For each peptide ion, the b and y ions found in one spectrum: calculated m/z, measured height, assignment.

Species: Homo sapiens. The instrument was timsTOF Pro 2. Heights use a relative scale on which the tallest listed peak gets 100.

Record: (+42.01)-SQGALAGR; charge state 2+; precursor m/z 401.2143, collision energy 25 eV
303.18:50.00 (y3)
416.26:23.94 (y4)
487.30:17.60 (y5)
544.32:100.00 (y6)
672.38:20.42 (y7)

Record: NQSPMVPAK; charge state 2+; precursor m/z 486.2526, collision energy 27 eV
243.11:31.96 (b2)
315.20:69.48 (y3)
330.14:21.70 (b3)
414.27:15.83 (y4)
545.31:9.09 (y5)
558.23:26.39 (b5)
642.36:39.01 (y6)
657.30:19.07 (b6)
729.40:100.00 (y7)
754.36:15.25 (b7)
825.39:10.27 (b8)
857.45:12.90 (y8)

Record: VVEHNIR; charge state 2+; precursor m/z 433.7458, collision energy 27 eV
288.20:0.97 (y2)
328.19:1.09 (b3)
402.25:19.82 (y3)
465.25:0.57 (b4)
539.30:37.72 (y4)
579.29:2.92 (b5)
668.35:100.00 (y5)
692.37:0.84 (b6)
767.42:24.89 (y6)

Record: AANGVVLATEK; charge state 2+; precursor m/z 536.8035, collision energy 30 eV
257.12:4.63 (b3)
276.16:11.75 (y2)
314.15:15.36 (b4)
377.20:9.00 (y3)
413.21:3.43 (b5)
448.24:35.84 (y4)
512.28:10.63 (b6)
561.32:26.49 (y5)
625.37:7.29 (b7)
660.39:100.00 (y6)
696.40:4.97 (b8)
759.46:20.15 (y7)
797.45:7.55 (b9)
816.48:38.50 (y8)
926.49:3.52 (b10)
930.53:33.11 (y9)
1001.56:5.49 (y10)

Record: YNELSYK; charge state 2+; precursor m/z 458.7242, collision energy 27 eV
278.11:9.22 (b2)
310.18:18.26 (y2)
397.21:21.46 (y3)
407.16:8.33 (b3)
510.29:64.89 (y4)
639.33:37.23 (y5)
753.38:100.00 (y6)
770.34:9.58 (b6)

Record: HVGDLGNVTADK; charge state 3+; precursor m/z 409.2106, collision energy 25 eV
237.13:90.67 (b2)
262.14:54.64 (y2)
333.18:67.43 (y3)
409.18:88.38 (b4)
434.22:46.51 (y4)
522.27:100.00 (b5)
533.29:69.78 (y5)
579.29:59.33 (b6)
647.34:91.85 (y6)
693.33:38.38 (b7)

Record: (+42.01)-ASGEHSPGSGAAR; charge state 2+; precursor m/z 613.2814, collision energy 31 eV
387.15:42.41 (b4)
518.27:32.79 (y6)
524.21:51.22 (b5)
611.24:56.79 (b6)
615.32:100.00 (y7)
702.35:21.59 (y8)
839.41:73.58 (y9)
980.41:21.59 (b11)
1025.48:8.00 (y11)

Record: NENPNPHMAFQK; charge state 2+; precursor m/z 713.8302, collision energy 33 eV
244.09:100.00 (b2)
275.17:95.85 (y2)
358.14:64.60 (b3)
422.24:77.10 (y3)
455.19:28.12 (b4)
493.28:50.00 (y4)
569.23:75.00 (b5)
624.32:37.50 (y5)
666.28:61.47 (b6)
761.38:23.96 (y6)
803.34:64.60 (b7)
858.43:68.75 (y7)
934.38:25.00 (b8)
972.47:37.50 (y8)
1005.42:10.42 (b9)
1069.52:73.97 (y9)
1152.49:52.10 (b10)

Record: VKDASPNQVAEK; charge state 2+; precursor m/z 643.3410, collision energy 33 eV
501.27:83.01 (b5)
688.36:100.00 (y6)
785.42:81.15 (y7)
872.45:98.10 (y8)
943.48:69.82 (y9)
1010.53:81.15 (b10)
1058.51:100.00 (y10)

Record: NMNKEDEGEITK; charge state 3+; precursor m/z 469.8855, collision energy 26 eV
246.09:10.13 (b2)
248.16:21.61 (y2)
274.16:19.51 (y5^2)
309.14:26.59 (b5^2)
360.13:3.82 (b3)
361.24:24.67 (y3)
366.65:9.56 (b6^2)
488.23:5.74 (b4)
490.29:37.87 (y4)
524.21:7.07 (b9^2)
524.76:17.97 (y9^2)
547.31:100.00 (y5)
581.78:79.74 (y10^2)
617.27:15.10 (b5)
631.27:8.98 (b11^2)
647.30:39.38 (y11^2)
676.35:32.89 (y6)
732.30:15.10 (b6)
791.38:48.00 (y7)
918.36:4.21 (b8)
920.42:15.87 (y8)
1047.40:4.59 (b9)
1048.52:7.65 (y9)
1160.49:8.03 (b10)
1162.56:11.85 (y10)

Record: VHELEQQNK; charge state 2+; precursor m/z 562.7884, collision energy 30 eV
237.13:20.19 (b2)
261.16:6.35 (y2)
366.18:20.07 (b3)
389.21:3.38 (y3)
479.26:7.75 (b4)
517.27:7.43 (y4)
608.30:12.66 (b5)
646.32:13.37 (y5)
736.36:7.62 (b6)
759.40:24.98 (y6)
864.42:5.46 (b7)
888.44:100.00 (y7)
978.46:5.10 (b8)
1025.50:3.53 (y8)

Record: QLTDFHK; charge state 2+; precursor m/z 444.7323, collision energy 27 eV
242.15:23.06 (b2)
284.17:25.27 (y2)
431.24:43.07 (y3)
458.22:13.33 (b4)
546.27:47.51 (y4)
605.29:5.83 (b5)
647.31:100.00 (y5)
742.35:15.00 (b6)
760.40:17.22 (y6)